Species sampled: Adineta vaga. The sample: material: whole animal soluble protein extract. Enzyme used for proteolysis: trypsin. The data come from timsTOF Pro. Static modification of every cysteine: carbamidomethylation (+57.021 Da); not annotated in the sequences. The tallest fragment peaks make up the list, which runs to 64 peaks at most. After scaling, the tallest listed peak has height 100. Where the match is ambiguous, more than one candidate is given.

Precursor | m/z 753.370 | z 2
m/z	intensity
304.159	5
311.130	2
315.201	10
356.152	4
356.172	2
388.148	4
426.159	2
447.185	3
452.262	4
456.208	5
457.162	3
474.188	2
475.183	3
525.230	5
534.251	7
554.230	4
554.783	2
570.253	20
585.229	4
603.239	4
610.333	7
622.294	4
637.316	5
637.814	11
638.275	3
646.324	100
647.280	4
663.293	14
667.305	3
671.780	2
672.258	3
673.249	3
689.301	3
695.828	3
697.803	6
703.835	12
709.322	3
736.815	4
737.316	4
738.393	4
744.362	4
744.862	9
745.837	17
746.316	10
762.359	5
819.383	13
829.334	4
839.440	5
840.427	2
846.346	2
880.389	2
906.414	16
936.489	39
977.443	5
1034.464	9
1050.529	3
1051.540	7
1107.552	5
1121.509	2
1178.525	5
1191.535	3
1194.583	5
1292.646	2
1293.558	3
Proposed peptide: VDP(+15.99)AGNPTQSAHPAK - 0.55; anything else - 0.45
Measured neutral mass: 1504.725 Da
Marked peaks: {"y3": 315.201, "y4": 452.262, "b5": 456.208, "b6": 570.253, "y6": 610.333, "int. PTQSAH": 622.294, "y13-H2O++": 637.316, "y13-NH3++": 637.814, "y13++": 646.324, "b7": 667.305, "y14++": 703.835, "y7": 738.393, "precursor-H2O++": 744.362, "precursor-NH3++": 744.862, "y8": 839.440, "y9": 936.489, "y10": 1050.529, "y11": 1107.552, "b12": 1191.535}